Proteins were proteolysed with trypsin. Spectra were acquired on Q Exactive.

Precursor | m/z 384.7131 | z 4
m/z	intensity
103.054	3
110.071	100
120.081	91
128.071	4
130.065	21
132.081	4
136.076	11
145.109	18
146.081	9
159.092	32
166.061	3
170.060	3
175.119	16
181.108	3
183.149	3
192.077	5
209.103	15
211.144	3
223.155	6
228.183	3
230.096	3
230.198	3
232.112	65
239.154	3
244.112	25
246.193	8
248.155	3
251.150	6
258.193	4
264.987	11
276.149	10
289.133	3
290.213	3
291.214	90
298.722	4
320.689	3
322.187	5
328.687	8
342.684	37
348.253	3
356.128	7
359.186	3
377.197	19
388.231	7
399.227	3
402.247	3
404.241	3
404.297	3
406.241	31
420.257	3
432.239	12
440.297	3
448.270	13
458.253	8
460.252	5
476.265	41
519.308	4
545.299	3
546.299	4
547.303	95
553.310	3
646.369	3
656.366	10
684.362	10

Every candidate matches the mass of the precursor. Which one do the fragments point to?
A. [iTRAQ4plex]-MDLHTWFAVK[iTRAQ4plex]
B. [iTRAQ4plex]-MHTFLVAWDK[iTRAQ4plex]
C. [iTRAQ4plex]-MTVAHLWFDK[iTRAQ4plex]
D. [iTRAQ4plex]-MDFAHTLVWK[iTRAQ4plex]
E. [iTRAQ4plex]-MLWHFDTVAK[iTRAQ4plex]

The answer is [iTRAQ4plex]-MTVAHLWFDK[iTRAQ4plex], option C. Tally of matched b and y ions: 3 for A, 3 for B, 10 for C, 3 for D and 2 for E.

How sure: near certain, 99%
Fragment annotation: 110.071 immonium H, 547.303 b4, 120.081 immonium F, 291.214 y1, 476.265 b3, 342.684 b5++, 159.092 immonium W, 406.241 y2, 377.197 b2, 145.109 cleaved tag, 209.103 internal-AH, 448.270 a3, 656.366 a5, 684.362 b5, 276.149 b1, 458.253 b3-H2O, 388.231 y2-H2O, 223.155 internal-HL-CO, 251.150 internal-HL, 322.187 internal-AHL, 519.308 a4, 248.155 a1, 181.108 internal-AH-CO, 359.186 b2-H2O, 399.227 b6++, 553.310 y3